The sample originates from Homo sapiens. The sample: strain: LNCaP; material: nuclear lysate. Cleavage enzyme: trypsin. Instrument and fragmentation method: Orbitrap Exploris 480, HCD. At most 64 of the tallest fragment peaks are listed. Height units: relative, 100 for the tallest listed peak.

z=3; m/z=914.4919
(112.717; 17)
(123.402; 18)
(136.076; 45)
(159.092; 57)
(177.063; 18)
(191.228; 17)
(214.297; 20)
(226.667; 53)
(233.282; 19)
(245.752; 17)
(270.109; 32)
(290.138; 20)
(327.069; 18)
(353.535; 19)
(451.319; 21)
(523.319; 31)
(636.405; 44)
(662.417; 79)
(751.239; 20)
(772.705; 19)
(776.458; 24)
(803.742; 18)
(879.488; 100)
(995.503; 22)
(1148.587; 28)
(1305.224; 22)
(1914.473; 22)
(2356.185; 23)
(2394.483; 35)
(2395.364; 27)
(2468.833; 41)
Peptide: (tmtpro)-AFIQDPDGYWIEILNPNK(tmtpro)
Reliability: probable, 90%
Close rivals: -
PTMs: a TMTpro tag on the N-terminus and a TMTpro tag on K18; Chemical formula: C116[13C]14H195N25[15N]4O35; Calculated mass: 2740.4721 Da; Precursor error: -6.7 ppm; Backbone bonds with an ion: 7 of 17; Species: Homo sapiens; Measured neutral mass: 2740.454 Da; Termini: one end was not made by the enzyme; Residues whose order the peaks leave open: A1-F2, Q4-D5, P6-G8, Y9-L14, P16-N17
Peak annotations:
- imm Y, 136.076
- imm W, 159.092
- internal PDG, 270.109
- y1, 451.319
- b2, 523.319
- b3, 636.405
- y3, 662.417
- y4, 776.458
- b5, 879.488
- b8, 1148.587